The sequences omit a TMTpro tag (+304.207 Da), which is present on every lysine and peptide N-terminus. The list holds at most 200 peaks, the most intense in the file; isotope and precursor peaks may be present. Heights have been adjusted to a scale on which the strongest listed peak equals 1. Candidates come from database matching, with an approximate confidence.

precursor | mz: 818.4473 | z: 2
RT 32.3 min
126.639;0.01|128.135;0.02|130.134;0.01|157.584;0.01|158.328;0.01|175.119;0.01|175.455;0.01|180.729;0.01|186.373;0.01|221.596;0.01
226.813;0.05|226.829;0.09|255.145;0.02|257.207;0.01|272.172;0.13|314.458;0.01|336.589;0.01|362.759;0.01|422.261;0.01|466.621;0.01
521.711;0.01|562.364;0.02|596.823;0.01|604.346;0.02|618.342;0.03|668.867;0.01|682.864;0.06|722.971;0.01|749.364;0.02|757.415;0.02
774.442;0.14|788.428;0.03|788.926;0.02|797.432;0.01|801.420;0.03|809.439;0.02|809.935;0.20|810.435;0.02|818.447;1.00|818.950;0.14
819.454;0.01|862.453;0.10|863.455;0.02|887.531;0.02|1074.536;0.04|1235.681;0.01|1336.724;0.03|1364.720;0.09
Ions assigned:
mz,ion
175.119,y(1)
272.172,y(2)
749.364,y(6)
862.453,y(7)
1074.536,y(9)
562.364,b(2)
774.442,b(4)
887.531,b(5)
1235.681,b(8)
618.342,b(8)(2+)
1364.720,b(9)
682.864,b(9)(2+)
255.145,y(2)-NH3
757.415,b(4)-NH3
1336.724,a(9)
809.439,precursor-H2O(2+)
809.935,precursor-NH3(2+)
818.447,precursor(2+)
128.135,reporter
130.134,reporter
810.435,precursor-NH3(2+)+i
818.950,precursor(2+)+i
819.454,precursor(2+)+2i
863.455,y(7)+i
Putative peptide: TRPDLPNHEPR, 99%
Modified residues: only the fixed ones; Calculated monoisotopic mass: 1634.8813 Da; Precursor mass error: -0.8 ppm; Bond coverage: 6 of 10; Observed mass: 1634.880 Da

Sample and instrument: The protease used was trypsin. Acquisition was done on Orbitrap Fusion Lumos.